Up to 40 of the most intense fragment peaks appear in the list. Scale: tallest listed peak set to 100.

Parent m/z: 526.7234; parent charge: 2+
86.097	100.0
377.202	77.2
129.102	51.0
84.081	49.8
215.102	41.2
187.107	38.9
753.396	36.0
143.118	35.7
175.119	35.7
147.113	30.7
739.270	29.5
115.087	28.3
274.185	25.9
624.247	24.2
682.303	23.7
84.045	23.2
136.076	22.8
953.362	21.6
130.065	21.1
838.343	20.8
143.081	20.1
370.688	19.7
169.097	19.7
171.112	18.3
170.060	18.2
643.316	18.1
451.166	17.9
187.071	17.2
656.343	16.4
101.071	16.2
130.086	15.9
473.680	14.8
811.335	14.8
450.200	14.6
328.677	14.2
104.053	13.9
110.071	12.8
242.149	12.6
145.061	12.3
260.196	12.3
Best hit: VDVDC[+71.0371]C[+71.0371]EK
Confidence: 99%
Modifications: propionamide on C5 and propionamide on C6
Molecular formula: C41H69N11O17S2
Precursor error: +0.8 ppm
Explained intensity: 34%
Bond coverage: 6 of 7
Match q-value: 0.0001
Matched peaks:
imm(E-18)	84.045
imm(K-17)	84.081
y1-18	129.102
y1-17	130.086
y1	147.113
a2	187.107
b2	215.102
y3	450.200
y4	624.247
y5	739.270
y6	838.343
y7	953.362

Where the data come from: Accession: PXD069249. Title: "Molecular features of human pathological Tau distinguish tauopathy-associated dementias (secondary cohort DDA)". The specimen is from Homo sapiens. Cleaved with trypsin. Measured on Q Exactive HF (HCD).